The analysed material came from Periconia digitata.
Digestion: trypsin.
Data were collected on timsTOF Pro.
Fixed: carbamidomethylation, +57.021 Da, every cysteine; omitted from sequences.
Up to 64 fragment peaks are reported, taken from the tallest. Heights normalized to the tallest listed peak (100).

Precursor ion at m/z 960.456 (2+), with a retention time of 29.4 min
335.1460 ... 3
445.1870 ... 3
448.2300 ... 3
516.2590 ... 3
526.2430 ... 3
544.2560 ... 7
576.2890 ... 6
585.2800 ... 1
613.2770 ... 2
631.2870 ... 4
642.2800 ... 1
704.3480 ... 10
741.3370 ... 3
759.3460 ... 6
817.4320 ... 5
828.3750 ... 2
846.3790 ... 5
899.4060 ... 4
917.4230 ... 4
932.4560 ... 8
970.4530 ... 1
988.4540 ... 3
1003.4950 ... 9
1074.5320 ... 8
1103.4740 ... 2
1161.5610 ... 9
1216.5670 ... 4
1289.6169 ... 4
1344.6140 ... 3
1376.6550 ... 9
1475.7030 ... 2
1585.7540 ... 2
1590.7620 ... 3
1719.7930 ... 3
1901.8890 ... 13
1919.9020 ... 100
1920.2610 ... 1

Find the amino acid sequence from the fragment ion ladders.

Precursor record: m/z 960.456 | charge 2+ | neutral mass 1918.897 Da.

Take water plus a proton (19.018) as the start and read the y series from the C-terminus:
y2 335.1460: +316.1282 = a gap that fits C(+57.02) + R (order open)
y3 448.2300: +113.0840 = L/I
y4 576.2890: +128.0590 = Q
y5 704.3480: +128.0590 = Q
y6 817.4320: +113.0840 = L/I
y7 932.4560: +115.0240 = D
y8 1003.4950: +71.0390 = A
y9 1074.5320: +71.0370 = A
y10 1161.5610: +87.0290 = S
y11 1289.6169: +128.0559 = Q
y12 1376.6550: +87.0381 = S
y14 1590.7620: +214.1070 = a gap that fits D + V (order open)
y15 1719.7930: +129.0310 = E
Mass difference, last y ion to MH+: 200.11 = a gap that fits L/I + S, or T + V (order open)

We read the b series from the N-terminus, starting from a proton (1.007):
b ion 445.1870: +444.1797 = residues left unassigned
b ion 544.2560: +99.0690 = V
b ion 631.2870: +87.0310 = S
b ion 759.3460: +128.0590 = Q
b ion 846.3790: +87.0330 = S
b ion 917.4230: +71.0440 = A
b ion 988.4540: +71.0310 = A
b ion 1103.4740: +115.0200 = D
b ion 1216.5670: +113.0930 = L/I
b ion 1344.6140: +128.0470 = Q
b ion 1585.7540: +241.1400 = a gap that fits L/I + Q (order open)
Last b ion to MH+ minus water: 316.14 = a gap that fits C(+57.02) + R (order open)

The complement of y 1590.7620 lies 115.04 from b 445.1870: D

The steps fix [gap 200.11]EDVSQSAADLQQL[gap 316.1282], where a mass stands for residues that they leave open. Leu and Ile weigh the same, so both are written L.

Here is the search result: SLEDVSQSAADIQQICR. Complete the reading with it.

200.11 = SL (calculated 200.116)
316.1282 = C(cam)R (calculated 316.132)
The whole peptide comes to 1918.905 Da, against 1918.897 measured.

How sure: 99%
Marked peaks: {"335.1460": "y2", "445.1870": "b4", "448.2300": "y3", "526.2430": "b5-18", "544.2560": "b5", "576.2890": "y4", "613.2770": "b6-18", "631.2870": "b6", "704.3480": "y5", "741.3370": "b7-18", "759.3460": "b7", "817.4320": "y6", "828.3750": "b8-18", "846.3790": "b8", "899.4060": "b9-18", "917.4230": "b9", "932.4560": "y7", "970.4530": "b10-18", "988.4540": "b10", "1003.4950": "y8", "1074.5320": "y9", "1103.4740": "b11", "1161.5610": "y10", "1216.5670": "b12", "1289.6169": "y11", "1344.6140": "b13", "1376.6550": "y12", "1475.7030": "y13", "1585.7540": "b15", "1590.7620": "y14", "1719.7930": "y15", "1919.9020": "precursor"}